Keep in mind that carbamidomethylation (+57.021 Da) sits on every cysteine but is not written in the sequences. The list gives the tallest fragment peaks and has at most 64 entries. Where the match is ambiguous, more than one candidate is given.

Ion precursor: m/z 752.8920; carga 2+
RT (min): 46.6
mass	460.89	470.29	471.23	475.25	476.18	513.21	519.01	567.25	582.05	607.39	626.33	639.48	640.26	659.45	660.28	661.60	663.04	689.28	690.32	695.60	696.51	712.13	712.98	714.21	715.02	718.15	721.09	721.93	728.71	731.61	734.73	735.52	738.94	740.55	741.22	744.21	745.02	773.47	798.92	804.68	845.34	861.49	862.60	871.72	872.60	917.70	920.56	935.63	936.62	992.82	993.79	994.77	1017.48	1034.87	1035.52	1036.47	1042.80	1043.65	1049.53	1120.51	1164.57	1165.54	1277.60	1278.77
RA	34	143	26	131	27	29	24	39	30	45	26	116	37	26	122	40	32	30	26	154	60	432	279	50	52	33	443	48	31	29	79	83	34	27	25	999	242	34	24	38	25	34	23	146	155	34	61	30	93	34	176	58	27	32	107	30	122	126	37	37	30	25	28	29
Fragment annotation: 475.25: y4, 660.28: y6, 773.47: y7, 920.56: y8, 1035.52: y9, 1164.57: y10, 1277.60: y11, 639.48: y11^2, 470.29: b4, 845.34: b7, 1017.48: y9-18, 567.25: b5-18, 744.21: prec-18^2, 471.23: b4 isotope, 476.18: y4 isotope, 1036.47: y9 isotope, 1165.54: y10 isotope
First choice: QVIEDM(+15.99)LGKGWGR
Confidence: 99%
Modifications: oxidation on M6
Elemental formula: C65H105N19O20S
Calculated monoisotopic mass: 1503.7504 Da
Share of listed intensity explained: 35%
Bonds covered: 7 of 12
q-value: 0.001
Observed mass: 1503.769 Da
Stretches of unproven order: Q1-V2, G8-K9, G10-R13

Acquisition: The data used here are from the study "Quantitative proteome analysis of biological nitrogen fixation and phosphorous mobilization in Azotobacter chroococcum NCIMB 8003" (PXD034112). Conditions of this sample: organism: Azotobacter chroococcum; strain: NCIMB 8003; material: cells. The digest was prepared with trypsin. Spectra from Orbitrap Fusion, fragmentation method CID. Fragments were measured at unit resolution, so match them within 0.5 m/z.